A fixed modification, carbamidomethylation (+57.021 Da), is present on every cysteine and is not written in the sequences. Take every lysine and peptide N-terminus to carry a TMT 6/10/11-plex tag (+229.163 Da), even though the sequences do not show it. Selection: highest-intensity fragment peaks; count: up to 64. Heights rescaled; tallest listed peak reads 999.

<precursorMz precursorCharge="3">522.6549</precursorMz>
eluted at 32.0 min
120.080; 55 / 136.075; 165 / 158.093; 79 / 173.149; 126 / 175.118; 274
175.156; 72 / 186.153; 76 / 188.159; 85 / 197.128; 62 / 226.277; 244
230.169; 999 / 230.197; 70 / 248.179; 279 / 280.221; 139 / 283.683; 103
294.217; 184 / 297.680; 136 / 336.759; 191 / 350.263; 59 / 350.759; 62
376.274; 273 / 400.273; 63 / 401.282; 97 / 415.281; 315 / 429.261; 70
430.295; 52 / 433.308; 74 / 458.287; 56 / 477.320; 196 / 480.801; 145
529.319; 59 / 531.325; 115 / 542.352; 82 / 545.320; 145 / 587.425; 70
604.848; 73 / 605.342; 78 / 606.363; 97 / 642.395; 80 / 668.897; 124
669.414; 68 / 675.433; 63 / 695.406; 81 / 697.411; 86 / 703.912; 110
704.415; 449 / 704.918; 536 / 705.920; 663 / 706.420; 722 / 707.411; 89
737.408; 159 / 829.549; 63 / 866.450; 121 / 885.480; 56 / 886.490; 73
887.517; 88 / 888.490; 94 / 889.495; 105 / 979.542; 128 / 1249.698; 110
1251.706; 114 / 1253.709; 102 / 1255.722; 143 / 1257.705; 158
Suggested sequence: KIEMETK, 0.99
Mods: only the fixed ones
Formula: C61[13C]12H127N12[15N]3O19S
Monoisotopic mass: 1564.9467 Da
Explained intensity: 29%
Bonds covered: 6 of 6
Protein's organism: Homo sapiens
Measured neutral mass: 1564.943 Da
Peak assignments: y1 = 376.274, y2 = 477.320, y3 = 606.363, y4 = 737.408, y5 = 866.450, y6 = 979.542, b1 = 587.425, b1++ = 294.217, b2++ = 350.759, b3 = 829.549, b3++ = 415.281, b4++ = 480.801, b5++ = 545.320, tag ion = 230.169

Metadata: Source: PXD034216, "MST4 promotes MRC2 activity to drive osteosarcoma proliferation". Source organism: Homo sapiens. Sample conditions: strain: SaOS-2; material: osteosarcoma cells; tmt mix: MST4 overexpression and empty vector control, three replicates each. Proteins were cut into peptides with trypsin. Mass spectrometer: Orbitrap Fusion. Fragmentation method: HCD.